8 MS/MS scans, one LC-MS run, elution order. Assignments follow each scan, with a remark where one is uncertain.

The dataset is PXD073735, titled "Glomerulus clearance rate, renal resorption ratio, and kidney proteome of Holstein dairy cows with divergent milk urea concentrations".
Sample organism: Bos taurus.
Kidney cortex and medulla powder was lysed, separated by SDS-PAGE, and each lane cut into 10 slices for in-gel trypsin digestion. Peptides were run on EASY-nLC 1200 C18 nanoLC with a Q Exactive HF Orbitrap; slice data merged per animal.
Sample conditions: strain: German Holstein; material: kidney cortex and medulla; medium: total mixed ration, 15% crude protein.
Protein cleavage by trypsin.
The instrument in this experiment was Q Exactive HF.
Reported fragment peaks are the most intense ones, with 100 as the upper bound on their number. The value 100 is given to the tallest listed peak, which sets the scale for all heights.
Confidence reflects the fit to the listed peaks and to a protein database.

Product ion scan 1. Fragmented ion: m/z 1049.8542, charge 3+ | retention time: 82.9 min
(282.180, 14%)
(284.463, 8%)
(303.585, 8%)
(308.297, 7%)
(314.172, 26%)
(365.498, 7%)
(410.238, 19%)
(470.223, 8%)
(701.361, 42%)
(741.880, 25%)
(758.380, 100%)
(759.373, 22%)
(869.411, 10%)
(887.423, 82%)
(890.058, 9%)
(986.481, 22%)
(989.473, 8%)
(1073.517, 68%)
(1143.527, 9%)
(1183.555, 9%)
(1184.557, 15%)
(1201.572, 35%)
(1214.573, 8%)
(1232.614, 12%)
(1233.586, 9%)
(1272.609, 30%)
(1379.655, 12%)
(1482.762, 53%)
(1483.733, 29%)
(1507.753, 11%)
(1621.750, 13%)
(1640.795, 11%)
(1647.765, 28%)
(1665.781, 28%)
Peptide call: DVVFN(+0.98)YLHATAFQGTPLAQSVEGPSENVR
Match probability: 80%
Could also be: none of these (prob. 20%)
Assigned peaks:
  282.180 internal PLA
  314.172 b3
  410.238 internal PLAQ
  701.361 y6
  741.880 y14++
  758.380 y7
  869.411 y8-H2O
  887.423 y8
  986.481 y9
  989.473 b8
  1073.517 y10
  1143.527 b10-H2O
  1183.555 y11-H2O
  1184.557 y11-NH3
  1201.572 y11
  1214.573 b11-H2O
  1232.614 b11
  1272.609 y12
  1379.655 b12
  1482.762 y14
  1507.753 y28-H2O++
  1640.795 y16
  1647.765 b15-H2O
  1665.781 b15

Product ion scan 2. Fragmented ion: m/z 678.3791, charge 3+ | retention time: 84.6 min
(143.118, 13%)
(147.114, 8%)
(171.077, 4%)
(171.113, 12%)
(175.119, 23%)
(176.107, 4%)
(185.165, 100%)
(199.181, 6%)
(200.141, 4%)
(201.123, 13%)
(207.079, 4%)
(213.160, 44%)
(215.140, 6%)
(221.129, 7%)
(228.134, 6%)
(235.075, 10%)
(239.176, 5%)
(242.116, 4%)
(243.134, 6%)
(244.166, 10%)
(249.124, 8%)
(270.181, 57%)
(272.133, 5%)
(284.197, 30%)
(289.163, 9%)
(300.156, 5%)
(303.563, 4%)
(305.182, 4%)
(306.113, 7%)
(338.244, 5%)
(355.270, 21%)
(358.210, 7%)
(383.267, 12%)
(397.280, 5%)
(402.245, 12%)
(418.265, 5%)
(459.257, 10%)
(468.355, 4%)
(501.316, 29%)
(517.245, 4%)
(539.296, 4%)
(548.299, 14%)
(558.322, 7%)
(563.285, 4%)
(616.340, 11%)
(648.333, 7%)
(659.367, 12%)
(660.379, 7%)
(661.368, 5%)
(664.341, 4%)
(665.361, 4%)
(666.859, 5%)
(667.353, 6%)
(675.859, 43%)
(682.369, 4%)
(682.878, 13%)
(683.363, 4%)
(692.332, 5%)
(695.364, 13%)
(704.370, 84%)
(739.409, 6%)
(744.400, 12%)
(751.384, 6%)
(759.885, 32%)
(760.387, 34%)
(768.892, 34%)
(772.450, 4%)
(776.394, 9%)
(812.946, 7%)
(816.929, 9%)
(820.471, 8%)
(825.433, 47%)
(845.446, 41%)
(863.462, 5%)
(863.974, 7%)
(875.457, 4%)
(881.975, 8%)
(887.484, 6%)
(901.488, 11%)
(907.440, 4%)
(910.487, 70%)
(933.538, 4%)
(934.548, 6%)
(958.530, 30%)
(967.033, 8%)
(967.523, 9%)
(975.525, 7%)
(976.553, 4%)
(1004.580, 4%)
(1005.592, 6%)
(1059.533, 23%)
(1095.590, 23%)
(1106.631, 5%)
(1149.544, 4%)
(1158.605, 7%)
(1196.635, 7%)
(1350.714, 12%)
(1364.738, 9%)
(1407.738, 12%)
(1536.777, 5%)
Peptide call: VLGLLEGPGTHLTQDVLNR isolated at M+1
Match probability: 99%
Assigned peaks:
  143.118 internal LG-CO
  171.113 internal LG
  175.119 y1
  185.165 a2
  200.141 internal LN-CO
  213.160 b2
  215.140 internal LT
  228.134 internal LN
  243.134 internal LE
  270.181 b3
  272.133 y2-NH3
  284.197 internal LGL
  289.163 y2
  300.156 internal LEG
  355.270 a4
  383.267 b4
  397.280 internal LGLL
  402.245 y3
  501.316 y4
  539.296 y9-H2O++
  548.299 y9++
  616.340 y5
  666.859 y12-H2O++
  667.353 y12-NH3++
  675.859 y12++
  695.364 y13-H2O++
  704.370 y13++
  744.400 y6
  759.885 y14-H2O++
  760.387 y14-H2O++ M+1
  768.892 y14++
  825.433 y15++
  845.446 y7
  863.974 b17-NH3++
  881.975 y16++
  901.488 y17-H2O++
  910.487 y17++
  958.530 y8
  967.033 y18++
  1095.590 y9
  1196.635 y10
  1350.714 y12
  1407.738 y13
  1536.777 y14

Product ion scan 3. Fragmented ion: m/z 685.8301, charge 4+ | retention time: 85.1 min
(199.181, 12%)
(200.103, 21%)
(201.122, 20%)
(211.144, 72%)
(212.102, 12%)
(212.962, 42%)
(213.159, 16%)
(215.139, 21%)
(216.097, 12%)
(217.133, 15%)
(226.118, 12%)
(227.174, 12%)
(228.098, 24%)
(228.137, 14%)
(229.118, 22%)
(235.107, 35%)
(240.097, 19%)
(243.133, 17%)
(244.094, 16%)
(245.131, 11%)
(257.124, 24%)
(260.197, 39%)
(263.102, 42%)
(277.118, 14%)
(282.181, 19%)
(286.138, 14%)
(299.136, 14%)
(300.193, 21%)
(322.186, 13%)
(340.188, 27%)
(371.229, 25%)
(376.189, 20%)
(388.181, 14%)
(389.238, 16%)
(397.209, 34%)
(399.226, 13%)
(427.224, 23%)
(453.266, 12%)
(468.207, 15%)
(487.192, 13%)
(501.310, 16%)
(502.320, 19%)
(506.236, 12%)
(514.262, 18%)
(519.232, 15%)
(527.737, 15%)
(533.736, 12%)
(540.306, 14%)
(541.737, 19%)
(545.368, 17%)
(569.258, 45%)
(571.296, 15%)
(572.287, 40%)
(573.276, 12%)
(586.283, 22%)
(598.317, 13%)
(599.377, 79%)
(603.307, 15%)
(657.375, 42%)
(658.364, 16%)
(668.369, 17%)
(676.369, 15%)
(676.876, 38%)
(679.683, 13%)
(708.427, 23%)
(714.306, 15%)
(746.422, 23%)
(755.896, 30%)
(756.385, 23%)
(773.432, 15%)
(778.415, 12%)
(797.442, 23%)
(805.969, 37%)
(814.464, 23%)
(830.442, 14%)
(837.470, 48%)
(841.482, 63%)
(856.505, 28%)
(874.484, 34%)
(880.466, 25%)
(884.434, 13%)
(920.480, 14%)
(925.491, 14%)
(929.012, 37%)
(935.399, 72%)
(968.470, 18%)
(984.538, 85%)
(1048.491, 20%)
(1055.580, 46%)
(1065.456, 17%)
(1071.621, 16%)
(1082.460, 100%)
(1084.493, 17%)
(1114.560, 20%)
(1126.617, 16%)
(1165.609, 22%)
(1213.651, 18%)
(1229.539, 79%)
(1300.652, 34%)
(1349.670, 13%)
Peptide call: DGPVHWNEFFPIADGDQQSPIEIK isolated at M+1
Match probability: 85%
Could also be: none of these (prob. 15%)
Assigned peaks:
  244.094 internal ADG
  260.197 y2
  282.181 internal PIA
  300.193 y5++
  340.188 internal PIE
  371.229 y3-H2O
  389.238 y3
  397.209 internal PIAD
  399.226 y7-NH3++
  468.207 b8++
  502.320 y4
  506.236 b5
  541.737 b9++
  569.258 internal PIADGD
  599.377 y5
  755.896 y14++
  797.442 y7-NH3
  814.464 y7
  925.491 y8-NH3
  935.399 b8
  1065.456 b9-NH3
  1082.460 b9
  1114.560 y10
  1229.539 b10
  1300.652 y12

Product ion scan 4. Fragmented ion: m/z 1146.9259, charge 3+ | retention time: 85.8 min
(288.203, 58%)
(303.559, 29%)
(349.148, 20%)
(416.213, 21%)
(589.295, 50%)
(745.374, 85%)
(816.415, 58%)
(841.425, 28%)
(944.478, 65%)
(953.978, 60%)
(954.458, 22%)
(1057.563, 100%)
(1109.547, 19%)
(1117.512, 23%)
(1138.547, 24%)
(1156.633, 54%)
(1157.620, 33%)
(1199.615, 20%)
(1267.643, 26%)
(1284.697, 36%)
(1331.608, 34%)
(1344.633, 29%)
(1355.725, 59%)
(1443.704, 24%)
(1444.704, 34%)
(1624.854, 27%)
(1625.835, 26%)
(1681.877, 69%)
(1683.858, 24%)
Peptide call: GSDVALEVM(+15.99)DNALLALQGPTAAQVLQAGVADDLR isolated at M+1
Match probability: 90%
Assigned peaks:
  288.203 y2
  589.295 y5
  745.374 y7
  816.415 y8
  944.478 y9
  1057.563 y10
  1156.633 y11
  1267.643 y12-NH3
  1284.697 y12
  1331.608 b13
  1355.725 y13
  1444.704 b14
  1624.854 y16
  1681.877 y17

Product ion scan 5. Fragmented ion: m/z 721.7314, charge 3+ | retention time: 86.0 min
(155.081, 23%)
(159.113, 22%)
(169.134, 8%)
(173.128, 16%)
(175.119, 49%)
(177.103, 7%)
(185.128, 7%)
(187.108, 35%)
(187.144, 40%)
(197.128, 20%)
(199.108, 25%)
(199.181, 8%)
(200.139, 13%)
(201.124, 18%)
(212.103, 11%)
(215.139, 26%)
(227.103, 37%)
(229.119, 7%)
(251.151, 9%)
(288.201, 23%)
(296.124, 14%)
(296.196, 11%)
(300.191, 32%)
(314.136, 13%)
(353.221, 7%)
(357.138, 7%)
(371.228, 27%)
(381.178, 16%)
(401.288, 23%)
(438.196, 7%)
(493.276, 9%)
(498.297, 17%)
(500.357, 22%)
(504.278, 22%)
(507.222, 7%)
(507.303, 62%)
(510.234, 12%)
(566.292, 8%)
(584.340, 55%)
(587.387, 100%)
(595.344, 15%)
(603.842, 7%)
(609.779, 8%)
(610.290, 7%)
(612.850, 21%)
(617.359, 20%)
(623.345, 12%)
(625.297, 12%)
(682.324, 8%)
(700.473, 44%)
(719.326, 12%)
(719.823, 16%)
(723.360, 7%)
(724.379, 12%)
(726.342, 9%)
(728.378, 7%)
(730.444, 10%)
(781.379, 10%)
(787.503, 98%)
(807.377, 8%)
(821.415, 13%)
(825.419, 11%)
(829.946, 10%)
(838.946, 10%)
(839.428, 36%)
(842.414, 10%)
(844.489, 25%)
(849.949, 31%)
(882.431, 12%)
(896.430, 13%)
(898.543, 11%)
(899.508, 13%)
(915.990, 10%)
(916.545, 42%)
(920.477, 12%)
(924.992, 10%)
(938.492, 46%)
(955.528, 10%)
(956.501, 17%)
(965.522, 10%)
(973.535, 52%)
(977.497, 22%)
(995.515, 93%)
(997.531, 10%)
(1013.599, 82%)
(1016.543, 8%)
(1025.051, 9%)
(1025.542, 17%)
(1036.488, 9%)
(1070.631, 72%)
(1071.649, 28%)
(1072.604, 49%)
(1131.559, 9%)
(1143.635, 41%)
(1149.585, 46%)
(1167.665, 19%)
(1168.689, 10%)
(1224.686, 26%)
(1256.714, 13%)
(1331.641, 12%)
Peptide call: ITVTAHTDVGPGPESLSVLIR isolated at M+1
Match probability: 99%
Assigned peaks:
  155.081 internal GP
  159.113 internal SV-CO
  173.128 internal TV-CO
  175.119 y1
  187.108 internal SV
  187.144 a2
  197.128 b2-H2O
  199.108 internal PE-CO
  201.124 internal TV
  212.103 internal GPG
  215.139 b2
  227.103 internal PE
  288.201 y2
  296.124 internal PES-H2O
  296.196 b3-H2O
  300.191 internal LSV
  314.136 internal PES
  381.178 internal PGPE
  401.288 y3
  498.297 y9-H2O++
  500.357 y4
  507.303 y9++
  566.292 b12-H2O++
  584.340 y11++
  587.387 y5
  603.842 y12-H2O++
  612.850 y12++
  623.345 b6
  700.473 y6
  787.503 y7
  821.415 b8-H2O
  829.946 y16-H2O++
  838.946 y16++
  839.428 b8
  898.543 y8-H2O
  915.990 y18-H2O++
  916.545 y8
  920.477 b9-H2O
  924.992 y18++
  938.492 b9
  965.522 y19-H2O++
  977.497 b10-H2O
  995.515 b10
  1013.599 y9
  1016.543 y20-NH3++
  1025.051 y20++
  1149.585 b12
  1167.665 y11
  1224.686 y12

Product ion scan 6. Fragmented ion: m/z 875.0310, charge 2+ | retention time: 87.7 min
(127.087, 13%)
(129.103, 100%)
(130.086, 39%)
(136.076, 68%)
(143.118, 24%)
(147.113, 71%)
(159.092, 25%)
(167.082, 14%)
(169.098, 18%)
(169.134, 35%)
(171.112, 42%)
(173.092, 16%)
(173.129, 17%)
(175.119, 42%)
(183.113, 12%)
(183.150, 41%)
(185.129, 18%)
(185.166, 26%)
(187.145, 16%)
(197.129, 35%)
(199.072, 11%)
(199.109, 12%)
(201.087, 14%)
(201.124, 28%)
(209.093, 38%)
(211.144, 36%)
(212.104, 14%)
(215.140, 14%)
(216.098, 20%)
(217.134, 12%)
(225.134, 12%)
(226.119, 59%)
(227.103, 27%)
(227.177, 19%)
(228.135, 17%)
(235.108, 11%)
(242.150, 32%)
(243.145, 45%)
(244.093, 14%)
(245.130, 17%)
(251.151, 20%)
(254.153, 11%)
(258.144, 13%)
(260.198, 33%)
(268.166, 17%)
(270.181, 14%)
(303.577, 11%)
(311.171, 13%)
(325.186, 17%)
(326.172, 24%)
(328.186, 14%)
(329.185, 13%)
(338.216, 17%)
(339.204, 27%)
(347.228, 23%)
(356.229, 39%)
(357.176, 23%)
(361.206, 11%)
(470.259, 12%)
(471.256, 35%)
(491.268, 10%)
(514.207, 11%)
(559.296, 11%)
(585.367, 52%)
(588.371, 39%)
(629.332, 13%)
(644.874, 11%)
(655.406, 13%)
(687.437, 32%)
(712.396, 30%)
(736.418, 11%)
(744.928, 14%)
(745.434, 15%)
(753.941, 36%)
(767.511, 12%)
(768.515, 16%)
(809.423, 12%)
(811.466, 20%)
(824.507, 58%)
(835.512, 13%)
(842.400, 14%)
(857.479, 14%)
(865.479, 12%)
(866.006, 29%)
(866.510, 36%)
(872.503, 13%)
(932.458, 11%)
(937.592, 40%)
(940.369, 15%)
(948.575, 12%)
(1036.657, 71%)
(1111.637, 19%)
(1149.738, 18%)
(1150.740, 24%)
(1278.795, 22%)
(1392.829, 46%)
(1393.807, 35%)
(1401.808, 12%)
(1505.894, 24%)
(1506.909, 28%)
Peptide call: NKLDQIVIHVGALSLK isolated at M+1
Match probability: 99%
Assigned peaks:
  129.103 y1-H2O
  130.086 y1-NH3
  147.113 y1
  225.134 b2-H2O
  226.119 b2-NH3
  228.135 internal VGA
  242.150 internal GAL
  243.145 b2
  260.198 y2
  329.185 internal GALS
  338.216 b3-H2O
  339.204 b3-NH3
  347.228 y3
  356.229 b3
  357.176 internal LDQ
  470.259 internal LDQI
  471.256 b4
  588.371 y6
  644.874 b12++
  687.437 y7
  712.396 b6
  736.418 b14-NH3++
  744.928 b14++
  745.434 b14++ M+1
  811.466 b7
  824.507 y8
  866.006 parent-NH3++
  866.510 parent-NH3++ M+1
  937.592 y9
  1036.657 y10
  1149.738 y11
  1150.740 y11 M+1
  1392.829 y13
  1401.808 b13
  1505.894 y14
  1506.909 y14 M+1

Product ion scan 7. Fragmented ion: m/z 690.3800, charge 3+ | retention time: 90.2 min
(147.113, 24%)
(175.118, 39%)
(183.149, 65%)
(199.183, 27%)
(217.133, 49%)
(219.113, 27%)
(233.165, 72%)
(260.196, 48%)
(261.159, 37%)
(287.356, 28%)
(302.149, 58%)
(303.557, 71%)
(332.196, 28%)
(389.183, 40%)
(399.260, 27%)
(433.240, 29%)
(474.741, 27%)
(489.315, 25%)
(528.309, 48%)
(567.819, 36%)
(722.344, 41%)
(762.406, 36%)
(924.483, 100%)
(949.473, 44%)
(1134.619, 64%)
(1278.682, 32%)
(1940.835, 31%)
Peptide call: IFTALPFGSPIYQMLELK isolated at M+1
Match probability: 90%
Assigned peaks:
  147.113 y1
  233.165 a2
  260.196 y2
  261.159 b2
  302.149 internal PFG
  389.183 internal PFGS
  433.240 b4
  567.819 y9++
  924.483 y7
  1134.619 y9
  1278.682 y11

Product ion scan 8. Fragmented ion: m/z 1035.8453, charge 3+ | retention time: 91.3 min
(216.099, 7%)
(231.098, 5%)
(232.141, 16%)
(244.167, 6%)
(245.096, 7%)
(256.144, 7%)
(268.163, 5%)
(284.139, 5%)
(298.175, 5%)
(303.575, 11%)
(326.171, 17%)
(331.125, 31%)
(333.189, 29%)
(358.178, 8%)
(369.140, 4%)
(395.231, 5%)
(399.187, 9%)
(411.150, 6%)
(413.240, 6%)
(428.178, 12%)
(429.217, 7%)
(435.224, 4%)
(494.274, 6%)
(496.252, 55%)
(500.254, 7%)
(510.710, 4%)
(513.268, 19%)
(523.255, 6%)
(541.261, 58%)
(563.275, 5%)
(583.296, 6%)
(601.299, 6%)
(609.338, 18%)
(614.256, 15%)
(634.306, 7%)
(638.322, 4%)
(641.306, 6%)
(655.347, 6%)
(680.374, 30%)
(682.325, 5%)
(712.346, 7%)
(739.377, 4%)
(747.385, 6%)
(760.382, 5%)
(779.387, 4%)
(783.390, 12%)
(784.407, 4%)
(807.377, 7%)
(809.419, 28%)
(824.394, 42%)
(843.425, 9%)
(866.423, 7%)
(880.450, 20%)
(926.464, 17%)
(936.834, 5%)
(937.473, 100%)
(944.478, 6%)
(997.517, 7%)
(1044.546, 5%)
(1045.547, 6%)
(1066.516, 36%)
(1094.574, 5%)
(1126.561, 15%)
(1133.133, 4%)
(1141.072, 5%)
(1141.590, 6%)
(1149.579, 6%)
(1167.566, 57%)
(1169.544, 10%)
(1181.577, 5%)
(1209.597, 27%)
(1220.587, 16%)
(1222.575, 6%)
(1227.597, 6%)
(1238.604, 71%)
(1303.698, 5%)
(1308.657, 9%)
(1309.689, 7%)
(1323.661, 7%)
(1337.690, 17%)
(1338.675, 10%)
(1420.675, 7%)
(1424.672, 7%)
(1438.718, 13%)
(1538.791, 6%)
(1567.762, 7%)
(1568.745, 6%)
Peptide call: SQDPLPWPM(+15.99)LAATLETVATEGAEALYTGR isolated at M+1
Match probability: 90%
Could also be: SQDPLPWP(+15.99)MLAATLETVATEGAEALYTGR isolated at M+1 (prob. 5%)
Assigned peaks (best match):
  216.099 b2
  231.098 internal ET
  232.141 y2
  245.096 internal PM(+15.99)
  256.144 internal PW-CO
  284.139 internal PW
  326.171 internal DPL
  331.125 b3
  333.189 y3
  358.178 internal PM(+15.99)L
  411.150 b4-NH3
  428.178 b4
  429.217 internal PM(+15.99)LA
  435.224 internal LYTG
  494.274 internal PLPW
  496.252 y4
  500.254 internal PM(+15.99)LAA
  513.268 a5
  523.255 b5-H2O
  541.261 b5
  601.299 internal PM(+15.99)LAAT
  609.338 y5
  638.322 b6
  680.374 y6
  712.346 internal PWPM(+15.99)LA
  807.377 b7-NH3
  809.419 y7
  824.394 b7
  880.450 y8
  937.473 y9
  1066.516 y10
  1141.072 y22++
  1167.566 y11
  1181.577 b10
  1220.587 y12-H2O
  1238.604 y12
  1438.718 y14
  1567.762 y15